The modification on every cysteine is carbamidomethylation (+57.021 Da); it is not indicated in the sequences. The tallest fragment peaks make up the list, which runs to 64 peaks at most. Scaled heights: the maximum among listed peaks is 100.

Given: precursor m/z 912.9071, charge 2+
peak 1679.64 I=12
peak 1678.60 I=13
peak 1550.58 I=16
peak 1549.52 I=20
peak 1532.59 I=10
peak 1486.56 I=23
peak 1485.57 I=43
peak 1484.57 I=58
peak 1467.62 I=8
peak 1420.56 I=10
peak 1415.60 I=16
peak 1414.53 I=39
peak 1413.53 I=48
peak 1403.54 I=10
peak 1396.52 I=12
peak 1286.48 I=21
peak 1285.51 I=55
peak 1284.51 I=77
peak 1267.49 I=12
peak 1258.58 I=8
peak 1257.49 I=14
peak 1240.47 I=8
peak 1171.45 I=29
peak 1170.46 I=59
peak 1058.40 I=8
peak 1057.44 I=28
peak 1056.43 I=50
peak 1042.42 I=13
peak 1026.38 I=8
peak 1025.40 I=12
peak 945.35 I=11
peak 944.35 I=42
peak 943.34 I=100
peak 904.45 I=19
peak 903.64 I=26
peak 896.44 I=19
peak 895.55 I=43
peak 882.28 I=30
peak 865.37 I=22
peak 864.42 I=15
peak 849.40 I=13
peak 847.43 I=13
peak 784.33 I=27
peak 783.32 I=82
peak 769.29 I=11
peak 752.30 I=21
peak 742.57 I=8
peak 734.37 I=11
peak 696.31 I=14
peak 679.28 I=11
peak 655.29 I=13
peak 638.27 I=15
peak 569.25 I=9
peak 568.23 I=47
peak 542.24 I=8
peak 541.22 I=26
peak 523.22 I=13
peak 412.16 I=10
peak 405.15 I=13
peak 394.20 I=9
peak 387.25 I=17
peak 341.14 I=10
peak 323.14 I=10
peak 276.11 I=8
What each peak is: 276.11 = y2 | 323.14 = b4-H2O | 341.14 = b4 | 387.25 = y3-H2O | 394.20 = b5-H2O | 405.15 = y3 | 412.16 = b5 | 523.22 = b6-H2O | 541.22 = b6 | 542.24 = b6 isotope | 568.23 = y4 | 569.25 = y4 isotope | 638.27 = b7-NH3 | 655.29 = b7 | 679.28 = y5-NH3 | 696.31 = y5 | 742.57 = y12^2 | 752.30 = b8-NH3 | 769.29 = b8 | 783.32 = y6 | 784.33 = y6 isotope | 864.42 = b9-H2O or y15^2 | 865.37 = b9-NH3 | 882.28 = b9 | 943.34 = y7 | 944.35 = y7 isotope | 1025.40 = b10-NH3 | 1026.38 = b10-NH3 isotope | 1042.42 = b10 | 1056.43 = y8 | 1057.44 = y8 isotope | 1170.46 = y9 | 1171.45 = y9 isotope | 1240.47 = b12-NH3 | 1257.49 = b12 | 1258.58 = b12 isotope | 1267.49 = y10-NH3 | 1284.51 = y10 | 1285.51 = y10 isotope | 1396.52 = y11-NH3 | 1403.54 = b13-NH3 | 1413.53 = y11 | 1414.53 = y11 isotope | 1420.56 = b13 | 1467.62 = y12-NH3 | 1484.57 = y12 | 1485.57 = y12 isotope | 1532.59 = b14-NH3 | 1549.52 = b14 | 1550.58 = b14 isotope | 1678.60 = b15 | 1679.64 = b15 isotope
Peptide: PGSVAENNLCSQYEEK
Conf.: 0.99
Mods: only the fixed ones; Monoisotopic mass: 1823.7996 Da; Matched intensity: 85%; Measured neutral mass: 1823.800 Da; Peptide ends: one end was not made by the enzyme; Order not fixed by the main ion series: P1-V4

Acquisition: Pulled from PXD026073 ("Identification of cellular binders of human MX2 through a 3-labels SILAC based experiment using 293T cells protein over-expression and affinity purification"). The sample was obtained from Homo sapiens. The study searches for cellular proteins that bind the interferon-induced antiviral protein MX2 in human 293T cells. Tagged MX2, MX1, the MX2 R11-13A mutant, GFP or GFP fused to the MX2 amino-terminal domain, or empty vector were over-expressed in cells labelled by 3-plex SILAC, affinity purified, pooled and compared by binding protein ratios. Recorded for this sample: strain: 293T; material: cell lysate; extract: streptavidin affinity purification. The sample was digested using trypsin. Instrument: LTQ Orbitrap Velos. Fragments were measured at unit resolution, so match them within 0.5 m/z.